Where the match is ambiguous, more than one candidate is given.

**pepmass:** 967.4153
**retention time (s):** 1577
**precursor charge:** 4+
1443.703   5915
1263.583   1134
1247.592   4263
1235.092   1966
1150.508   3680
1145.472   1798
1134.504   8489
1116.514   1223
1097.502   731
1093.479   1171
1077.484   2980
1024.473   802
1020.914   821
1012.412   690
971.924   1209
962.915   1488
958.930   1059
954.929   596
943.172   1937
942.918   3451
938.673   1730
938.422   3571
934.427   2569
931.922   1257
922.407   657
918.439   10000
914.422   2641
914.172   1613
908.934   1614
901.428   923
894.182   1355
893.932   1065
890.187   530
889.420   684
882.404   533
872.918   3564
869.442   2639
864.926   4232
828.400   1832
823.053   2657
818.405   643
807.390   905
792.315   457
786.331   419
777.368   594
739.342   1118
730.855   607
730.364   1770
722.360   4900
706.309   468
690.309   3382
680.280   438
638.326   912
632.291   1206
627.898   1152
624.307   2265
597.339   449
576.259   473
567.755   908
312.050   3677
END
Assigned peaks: nothing assigned
Assignment: no peptide assigned
Observed mass: 3865.632 Da

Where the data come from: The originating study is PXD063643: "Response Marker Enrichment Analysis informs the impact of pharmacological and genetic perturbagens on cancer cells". Sample origin: Homo sapiens. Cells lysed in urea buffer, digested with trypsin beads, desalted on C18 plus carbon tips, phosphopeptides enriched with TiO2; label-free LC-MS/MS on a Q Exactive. Experimental condition: strain: P31/FUJ; material: acute myeloid leukaemia cell line cells; health: acute myeloid leukaemia; treatment: cytarabine; dose: 2 µM; time: 24 h; extract: phosphopeptide enrichment (TiO2). Proteolytic enzyme: trypsin. The experiment used Q Exactive as its mass spectrometer.